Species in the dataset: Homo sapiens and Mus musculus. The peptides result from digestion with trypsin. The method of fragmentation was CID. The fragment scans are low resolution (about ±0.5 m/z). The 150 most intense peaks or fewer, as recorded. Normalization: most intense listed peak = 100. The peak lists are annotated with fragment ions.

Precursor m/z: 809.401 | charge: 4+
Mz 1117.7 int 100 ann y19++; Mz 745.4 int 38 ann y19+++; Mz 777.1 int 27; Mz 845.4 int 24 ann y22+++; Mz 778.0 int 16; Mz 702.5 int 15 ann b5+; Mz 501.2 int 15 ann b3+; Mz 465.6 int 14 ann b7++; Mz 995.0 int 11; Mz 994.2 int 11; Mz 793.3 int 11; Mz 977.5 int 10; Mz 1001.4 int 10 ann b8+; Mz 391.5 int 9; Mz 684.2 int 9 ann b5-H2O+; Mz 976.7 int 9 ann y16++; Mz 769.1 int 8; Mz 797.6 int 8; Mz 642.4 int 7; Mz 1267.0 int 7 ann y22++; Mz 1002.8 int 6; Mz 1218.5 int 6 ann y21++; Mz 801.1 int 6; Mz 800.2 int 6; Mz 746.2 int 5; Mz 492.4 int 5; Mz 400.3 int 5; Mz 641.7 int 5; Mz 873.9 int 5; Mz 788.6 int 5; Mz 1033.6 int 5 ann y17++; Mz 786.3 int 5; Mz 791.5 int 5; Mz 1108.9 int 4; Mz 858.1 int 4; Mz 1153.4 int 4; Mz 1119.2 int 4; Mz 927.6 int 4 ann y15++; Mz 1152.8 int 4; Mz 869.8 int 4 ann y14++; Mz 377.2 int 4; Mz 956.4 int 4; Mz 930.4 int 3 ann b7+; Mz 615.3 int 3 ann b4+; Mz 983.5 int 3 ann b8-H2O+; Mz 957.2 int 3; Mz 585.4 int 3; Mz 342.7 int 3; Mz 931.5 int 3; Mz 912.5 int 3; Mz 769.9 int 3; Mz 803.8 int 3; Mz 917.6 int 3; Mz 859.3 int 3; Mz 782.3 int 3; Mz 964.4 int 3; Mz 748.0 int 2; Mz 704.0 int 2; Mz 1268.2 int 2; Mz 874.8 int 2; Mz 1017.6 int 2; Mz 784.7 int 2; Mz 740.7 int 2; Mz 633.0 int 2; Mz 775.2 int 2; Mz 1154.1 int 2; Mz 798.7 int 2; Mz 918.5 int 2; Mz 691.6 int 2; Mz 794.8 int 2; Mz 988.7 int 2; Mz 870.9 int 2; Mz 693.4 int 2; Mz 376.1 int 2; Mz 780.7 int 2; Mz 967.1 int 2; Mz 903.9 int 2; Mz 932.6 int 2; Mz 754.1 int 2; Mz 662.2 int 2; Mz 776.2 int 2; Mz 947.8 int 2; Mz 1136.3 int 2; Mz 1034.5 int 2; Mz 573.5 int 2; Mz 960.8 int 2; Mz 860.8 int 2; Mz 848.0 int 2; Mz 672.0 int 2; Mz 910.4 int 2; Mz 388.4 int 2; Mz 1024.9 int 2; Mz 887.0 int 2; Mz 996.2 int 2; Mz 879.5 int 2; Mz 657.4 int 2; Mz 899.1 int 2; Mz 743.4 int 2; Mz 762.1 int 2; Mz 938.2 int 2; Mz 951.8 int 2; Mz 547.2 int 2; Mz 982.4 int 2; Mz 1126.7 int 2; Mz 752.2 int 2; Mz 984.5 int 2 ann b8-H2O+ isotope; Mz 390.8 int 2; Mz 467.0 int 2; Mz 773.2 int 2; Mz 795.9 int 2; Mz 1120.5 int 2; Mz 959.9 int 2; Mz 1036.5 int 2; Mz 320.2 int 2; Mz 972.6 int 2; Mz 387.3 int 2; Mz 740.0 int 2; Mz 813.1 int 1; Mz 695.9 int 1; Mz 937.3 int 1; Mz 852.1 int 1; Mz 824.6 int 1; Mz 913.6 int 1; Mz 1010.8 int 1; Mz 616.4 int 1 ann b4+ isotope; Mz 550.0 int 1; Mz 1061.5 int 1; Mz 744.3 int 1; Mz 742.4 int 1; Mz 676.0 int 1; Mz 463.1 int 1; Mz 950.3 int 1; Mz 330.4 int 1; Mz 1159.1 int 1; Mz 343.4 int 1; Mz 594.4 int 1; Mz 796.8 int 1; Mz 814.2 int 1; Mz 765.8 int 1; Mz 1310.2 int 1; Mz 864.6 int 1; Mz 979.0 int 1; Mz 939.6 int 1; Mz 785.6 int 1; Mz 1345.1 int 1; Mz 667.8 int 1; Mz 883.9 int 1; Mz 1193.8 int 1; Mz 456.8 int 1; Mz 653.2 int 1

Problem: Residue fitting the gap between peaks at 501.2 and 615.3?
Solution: The match is asparagine (N): gap 114.1, residue mass 114.0.

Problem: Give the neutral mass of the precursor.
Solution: Applying (m/z − 1.00728) × 4 yields 3233.575 Da.

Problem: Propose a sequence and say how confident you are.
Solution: [+229.1629]-SAINSPMAPALVDIHPEDTQLEENEER
Confidence: very high

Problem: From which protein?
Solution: Beta-parvin (Parvb, Q9ES46, Mus musculus), residues 48 to 74.